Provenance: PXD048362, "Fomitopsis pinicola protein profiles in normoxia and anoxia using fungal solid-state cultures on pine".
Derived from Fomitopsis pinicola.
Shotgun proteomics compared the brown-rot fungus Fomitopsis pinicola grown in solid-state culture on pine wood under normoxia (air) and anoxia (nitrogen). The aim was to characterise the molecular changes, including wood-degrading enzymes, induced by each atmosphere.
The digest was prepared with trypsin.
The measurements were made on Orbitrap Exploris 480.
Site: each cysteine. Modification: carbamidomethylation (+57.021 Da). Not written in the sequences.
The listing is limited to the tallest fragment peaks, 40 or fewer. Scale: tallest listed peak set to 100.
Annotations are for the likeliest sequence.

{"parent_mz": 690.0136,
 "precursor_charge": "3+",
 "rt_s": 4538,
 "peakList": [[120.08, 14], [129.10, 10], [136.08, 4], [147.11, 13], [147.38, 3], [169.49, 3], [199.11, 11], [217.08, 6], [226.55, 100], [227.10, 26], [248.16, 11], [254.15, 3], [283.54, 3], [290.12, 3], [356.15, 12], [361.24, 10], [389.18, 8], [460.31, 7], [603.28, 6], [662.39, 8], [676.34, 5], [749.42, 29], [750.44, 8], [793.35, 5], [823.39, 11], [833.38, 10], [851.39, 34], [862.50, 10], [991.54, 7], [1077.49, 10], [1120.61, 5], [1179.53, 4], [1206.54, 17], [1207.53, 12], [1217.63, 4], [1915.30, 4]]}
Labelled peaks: 147.11 [y1 +K], 248.16 [y2 +T], 361.24 [y3 +L], 460.31 [y4 +V], 662.39 [y6 +AM], 749.42 [y7 +S], 862.50 [y8 +I], 991.54 [y9 +E], 1120.61 [y10 +E], 1217.63 [y11 +P], 217.08 [b2 +SE], 603.28 [b5 +TRE], 851.39 [b7 +FT], 1077.49 [b9 +PE], 1206.54 [b10 +E], 129.10 [y1-H2O], 833.38 [b7-H2O], 823.39 [a7], 199.11 [internal TP], 227.10 [internal PE], 356.15 [internal PEE], 389.18 [internal SAMV], 120.08 [F immonium]
Top hit: SETREFTPEEISAMVLTK
Probability correct: 99%
Modifications: none
Formula: C89H146N22O32S
Calculated mass: 2067.0194 Da
Error: -0.2 ppm
Matched intensity: 64%
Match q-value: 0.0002
Observed mass: 2067.019 Da
Residues the ladder does not order: S1-E2, T3-E5, F6-T7, A13-M14